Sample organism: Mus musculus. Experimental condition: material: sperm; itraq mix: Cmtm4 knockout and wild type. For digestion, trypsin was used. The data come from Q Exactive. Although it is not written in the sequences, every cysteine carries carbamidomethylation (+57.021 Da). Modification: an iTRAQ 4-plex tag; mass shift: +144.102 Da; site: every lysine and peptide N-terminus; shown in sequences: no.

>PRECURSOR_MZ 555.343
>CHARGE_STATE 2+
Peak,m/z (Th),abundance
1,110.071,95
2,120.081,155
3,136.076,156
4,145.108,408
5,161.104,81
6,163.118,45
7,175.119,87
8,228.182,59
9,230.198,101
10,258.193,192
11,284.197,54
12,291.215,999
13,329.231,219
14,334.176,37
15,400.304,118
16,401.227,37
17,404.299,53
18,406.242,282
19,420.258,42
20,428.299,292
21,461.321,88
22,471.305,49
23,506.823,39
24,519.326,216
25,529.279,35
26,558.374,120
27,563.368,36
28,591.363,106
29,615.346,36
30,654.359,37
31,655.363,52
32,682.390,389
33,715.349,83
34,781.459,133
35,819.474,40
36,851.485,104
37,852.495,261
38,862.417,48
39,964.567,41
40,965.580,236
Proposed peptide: LAVYIDK
Reliability: 99%
PTMs: only the fixed ones
Elemental formula: C47[13C]6H88N10[15N]2O13
Calculated monoisotopic mass: 1108.6736 Da
Intensity explained: 70%
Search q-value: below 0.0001
Protein match: Lamin-B1 (Lmnb1, P14733)
Protein positions: 44-50
Fragment ions: Imm-Y = 136.076 | intact tag = 145.108 | a1 = 230.198 | b1 = 258.193 | y1 = 291.215 | b2 = 329.231 | AVY internal = 334.176 | a3 = 400.304 | y2 = 406.242 | b3 = 428.299 | y3 = 519.326 | a4 = 563.368 | b4 = 591.363 | y4 = 682.390 | y5 = 781.459 | b6 = 819.474 | y6 = 852.495